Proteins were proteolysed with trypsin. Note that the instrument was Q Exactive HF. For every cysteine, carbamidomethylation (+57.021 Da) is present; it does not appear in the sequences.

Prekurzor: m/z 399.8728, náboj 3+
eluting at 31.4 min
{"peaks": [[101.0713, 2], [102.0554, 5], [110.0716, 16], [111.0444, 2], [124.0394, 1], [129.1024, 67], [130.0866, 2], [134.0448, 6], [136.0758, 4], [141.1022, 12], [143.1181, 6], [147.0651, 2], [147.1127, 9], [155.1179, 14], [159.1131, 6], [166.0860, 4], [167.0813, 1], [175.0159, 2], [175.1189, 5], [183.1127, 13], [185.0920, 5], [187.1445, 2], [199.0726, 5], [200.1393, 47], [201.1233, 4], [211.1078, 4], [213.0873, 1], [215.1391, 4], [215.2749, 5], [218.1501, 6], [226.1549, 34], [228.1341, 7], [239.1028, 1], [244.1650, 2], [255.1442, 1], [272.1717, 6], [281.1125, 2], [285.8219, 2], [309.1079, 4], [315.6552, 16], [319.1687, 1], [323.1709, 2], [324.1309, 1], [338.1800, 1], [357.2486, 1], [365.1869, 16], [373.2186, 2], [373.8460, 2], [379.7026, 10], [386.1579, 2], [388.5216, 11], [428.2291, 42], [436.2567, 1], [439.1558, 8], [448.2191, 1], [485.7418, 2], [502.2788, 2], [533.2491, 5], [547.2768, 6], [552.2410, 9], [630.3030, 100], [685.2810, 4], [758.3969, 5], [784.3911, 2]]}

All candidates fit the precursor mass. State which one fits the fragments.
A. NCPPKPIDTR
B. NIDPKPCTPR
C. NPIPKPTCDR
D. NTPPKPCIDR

Choice B, NIDPKPCTPR. Matches among the b and y ions: 1 for A, 11 for B, 1 for C and 1 for D.

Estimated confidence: secure, 99%
Ion assignments:
630.3030,y5
200.1393,a2
428.2291,y7^2
226.1549,int. PK
315.6552,y5^2
379.7026,y6^2
228.1341,b2
272.1717,y2
533.2491,y4
175.1189,y1
185.0920,int. DP-28
758.3969,y6
211.1078,b2-17
485.7418,y8^2
373.2186,y3
285.8219,y7^3
213.0873,int. DP
255.1442,y2-17